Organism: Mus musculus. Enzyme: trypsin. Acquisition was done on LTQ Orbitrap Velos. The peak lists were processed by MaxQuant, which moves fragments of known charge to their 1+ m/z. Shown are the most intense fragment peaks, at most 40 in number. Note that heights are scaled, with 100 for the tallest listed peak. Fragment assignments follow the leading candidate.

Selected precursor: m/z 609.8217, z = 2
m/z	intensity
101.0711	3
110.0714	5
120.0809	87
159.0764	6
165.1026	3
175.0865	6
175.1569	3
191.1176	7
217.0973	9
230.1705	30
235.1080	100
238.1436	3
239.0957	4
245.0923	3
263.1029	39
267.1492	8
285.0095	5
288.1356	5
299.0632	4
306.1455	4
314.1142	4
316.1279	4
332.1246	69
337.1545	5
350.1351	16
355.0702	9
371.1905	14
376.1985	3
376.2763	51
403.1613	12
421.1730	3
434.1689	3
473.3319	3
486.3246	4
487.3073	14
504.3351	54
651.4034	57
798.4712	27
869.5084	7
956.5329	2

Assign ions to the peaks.
376.28 y1 +K[+229.1629] | 504.34 y2 +Q | 651.40 y3 +F | 798.47 y4 +F | 869.51 y5 +A | 956.53 y6 +S | 263.10 b2 +DF | 350.14 b3 +S | 421.17 b4 +A | 486.32 y2-H2O | 487.31 y2-NH3 | 245.09 b2-H2O | 332.12 b3-H2O | 403.16 b4-H2O | 235.11 a2 | 159.08 int(SA) | 288.14 int(FSA-H2O) | 306.15 int(FSA) | 101.07 Imm-Q | 120.08 Imm-F | 230.17 whole tag

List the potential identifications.
- DFSAFFQK[+229.1629] - 99%

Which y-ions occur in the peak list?
y1, y2, y3, y4, y5 and y6.

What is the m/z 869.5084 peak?
Peak at m/z 869.5084, assigned y5: the last 5 residues (AFFQK), charge 1+.

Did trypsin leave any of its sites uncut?
Missed cleavages: none.

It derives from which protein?
Mitochondrial proton/calcium exchanger protein (Letm1, Q9Z2I0), residues 284 to 291.